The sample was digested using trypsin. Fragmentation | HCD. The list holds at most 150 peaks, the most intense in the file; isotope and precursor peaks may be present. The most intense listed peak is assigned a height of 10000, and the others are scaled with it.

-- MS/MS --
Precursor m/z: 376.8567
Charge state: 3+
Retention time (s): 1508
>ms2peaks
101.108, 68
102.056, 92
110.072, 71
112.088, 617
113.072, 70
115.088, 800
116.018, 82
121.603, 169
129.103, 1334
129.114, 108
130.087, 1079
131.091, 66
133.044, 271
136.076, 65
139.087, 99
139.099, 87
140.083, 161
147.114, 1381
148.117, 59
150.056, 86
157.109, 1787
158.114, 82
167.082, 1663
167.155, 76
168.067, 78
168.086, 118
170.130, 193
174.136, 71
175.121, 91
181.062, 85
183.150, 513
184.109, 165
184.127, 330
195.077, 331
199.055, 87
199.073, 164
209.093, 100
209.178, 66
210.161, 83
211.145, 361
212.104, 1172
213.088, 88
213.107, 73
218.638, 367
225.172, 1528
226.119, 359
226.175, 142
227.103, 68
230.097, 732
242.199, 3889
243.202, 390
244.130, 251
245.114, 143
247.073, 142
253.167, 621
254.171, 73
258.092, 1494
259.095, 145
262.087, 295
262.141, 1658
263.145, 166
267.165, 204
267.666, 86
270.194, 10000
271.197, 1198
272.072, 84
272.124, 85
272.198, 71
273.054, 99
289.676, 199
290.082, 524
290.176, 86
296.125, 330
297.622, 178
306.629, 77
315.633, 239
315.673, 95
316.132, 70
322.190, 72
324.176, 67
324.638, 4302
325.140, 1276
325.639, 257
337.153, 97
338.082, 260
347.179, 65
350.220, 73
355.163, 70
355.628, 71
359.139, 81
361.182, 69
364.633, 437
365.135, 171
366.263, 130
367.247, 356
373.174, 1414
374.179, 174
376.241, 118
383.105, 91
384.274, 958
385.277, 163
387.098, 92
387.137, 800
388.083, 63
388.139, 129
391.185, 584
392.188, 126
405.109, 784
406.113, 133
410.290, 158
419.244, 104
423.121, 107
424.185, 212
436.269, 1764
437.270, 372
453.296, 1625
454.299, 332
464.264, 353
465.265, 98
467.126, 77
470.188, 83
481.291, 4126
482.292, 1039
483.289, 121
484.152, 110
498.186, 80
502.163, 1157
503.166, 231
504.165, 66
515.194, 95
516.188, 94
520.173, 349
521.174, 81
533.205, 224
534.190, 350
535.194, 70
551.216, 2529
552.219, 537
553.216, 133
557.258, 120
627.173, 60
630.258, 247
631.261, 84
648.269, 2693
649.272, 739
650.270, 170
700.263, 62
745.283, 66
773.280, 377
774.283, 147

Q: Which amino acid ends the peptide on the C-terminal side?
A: Lysine, written K.

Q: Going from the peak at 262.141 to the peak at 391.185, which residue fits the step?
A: The gap comes to 129.044. The residue that fits is glutamate (E), residue mass 129.043.

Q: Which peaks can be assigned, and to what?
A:
| m/z | ion |
|---|---|
| 147.114 | y1+ |
| 262.141 | y2+ |
| 391.185 | y3+ |
| 551.216 | y4+ |
| 648.269 | y5+ |
| 324.638 | y5++ |
| 270.194 | b2+ |
| 367.247 | b3+ |
| 184.127 | b3++ |
| 481.291 | b4+ |
| 289.676 | b5++ |
| 129.103 | y1-H2O+ |
| 130.087 | y1-NH3+ |
| 244.130 | y2-H2O+ |
| 245.114 | y2-NH3+ |
| 373.174 | y3-H2O+ |
| 533.205 | y4-H2O+ |
| 534.190 | y4-NH3+ |
| 630.258 | y5-H2O+ |
| 315.633 | y5-H2O++ |
| 745.283 | y6-NH3+ |
| 253.167 | b2-NH3+ |
| 350.220 | b3-NH3+ |
| 175.121 | b3-H2O++ |
| 464.264 | b4-NH3+ |
| 361.182 | b6-NH3++ |
| 129.114 | a1+ |
| 242.199 | a2+ |
| 453.296 | a4+ |
| 183.150 | internal-LP-CO |
| 184.109 | internal-PN-CO |
| 211.145 | internal-LP |
| 212.104 | internal-PN |
| 230.097 | internal-PC[Carbamidomethyl]-CO |
| 258.092 | internal-PC[Carbamidomethyl] |
| 262.087 | internal-C[Carbamidomethyl]E-CO |
| 272.072 | internal-C[Carbamidomethyl]E-H2O |
| 290.082 | internal-C[Carbamidomethyl]E |
| 387.098 | internal-C[Carbamidomethyl]ED-H2O |
| 387.137 | internal-PC[Carbamidomethyl]E |
| 405.109 | internal-C[Carbamidomethyl]ED |
| 502.163 | internal-PC[Carbamidomethyl]ED |
| 101.108 | imm. K |
| 102.056 | imm. E |
| 112.088 | imm. R-NH3 |
| 133.044 | imm. C(cam) |
| 131.091 | y1-NH3+ isotope |
| 148.117 | y1+ isotope |
| 213.107 | internal-PN isotope |
| 243.202 | a2+ isotope |
| 254.171 | b2-NH3+ isotope |
| 259.095 | internal-PC[Carbamidomethyl] isotope |
| 263.145 | y2+ isotope |
| 271.197 | b2+ isotope |
| 272.198 | b2+ 2nd isotope |
| 290.176 | b5++ isotope |
| 316.132 | y5-H2O++ isotope |
| 325.140 | y5++ isotope |
| 325.639 | y5++ 2nd isotope |
| 374.179 | y3-H2O+ isotope |
| 388.139 | internal-PC[Carbamidomethyl]E isotope |
| 392.188 | y3+ isotope |
| 406.113 | internal-C[Carbamidomethyl]ED isotope |
| 454.299 | a4+ isotope |
| 465.265 | b4-NH3+ isotope |
| 482.292 | b4+ isotope |
| 503.166 | internal-PC[Carbamidomethyl]ED isotope |
| 504.165 | internal-PC[Carbamidomethyl]ED 2nd isotope |
| 535.194 | y4-NH3+ isotope |
| 552.219 | y4+ isotope |
| 631.261 | y5-H2O+ isotope |
| 649.272 | y5+ isotope |
| 650.270 | y5+ 2nd isotope |

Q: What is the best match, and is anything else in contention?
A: RLPNPC[Carbamidomethyl]EDK [almost certain, 99%]

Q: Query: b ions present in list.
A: b2, b3, b4 and b5.

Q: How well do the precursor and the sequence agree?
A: Calculated m/z 376.8537 implies an error of +7.9 ppm.